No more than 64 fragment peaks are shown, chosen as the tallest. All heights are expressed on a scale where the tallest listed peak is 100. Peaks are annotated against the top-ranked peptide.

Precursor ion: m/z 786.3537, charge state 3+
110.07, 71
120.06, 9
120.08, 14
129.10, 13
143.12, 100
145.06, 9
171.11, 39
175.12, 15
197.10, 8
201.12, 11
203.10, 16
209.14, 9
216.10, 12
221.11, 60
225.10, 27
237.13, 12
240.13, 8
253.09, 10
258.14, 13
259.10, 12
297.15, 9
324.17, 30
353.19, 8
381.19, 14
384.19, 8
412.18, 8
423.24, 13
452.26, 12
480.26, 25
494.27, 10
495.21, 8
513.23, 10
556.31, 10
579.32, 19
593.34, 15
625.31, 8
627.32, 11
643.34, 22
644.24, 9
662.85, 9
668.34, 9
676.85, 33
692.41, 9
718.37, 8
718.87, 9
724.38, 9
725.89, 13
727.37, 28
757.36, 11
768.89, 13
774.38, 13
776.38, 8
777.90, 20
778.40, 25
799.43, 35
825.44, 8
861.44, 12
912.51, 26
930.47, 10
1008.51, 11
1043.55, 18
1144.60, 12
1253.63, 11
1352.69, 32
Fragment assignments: y1 +R 175.12, y7 861.44, y8 +F 1008.51, b2 +HD 253.09, b3 +K 381.19, a2 225.10, a3 353.19, imm H 110.07, imm F 120.08
Putative peptide: HDKYMADMDELFSQVDEKR
Confidence in the match: 90%
Modified residues: none
Calculated mass: 2356.0464 Da
Precursor error: -3.0 ppm
Explained intensity: 16%
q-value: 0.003
Organism: Homo sapiens
Measured neutral mass: 2356.039 Da
Stretches of unproven order: H1-D2, Y4-L11, S13-K18

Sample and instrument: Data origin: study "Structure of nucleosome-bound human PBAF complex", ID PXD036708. The sample derives from Homo sapiens. Sample conditions: strain: Expi293F; material: purified recombinant PBAF complex bound to acetylated nucleosome; treatment: DSS cross-linking with ADP-BeF3. Proteolysis: trypsin. Instrument: Q Exactive, HCD.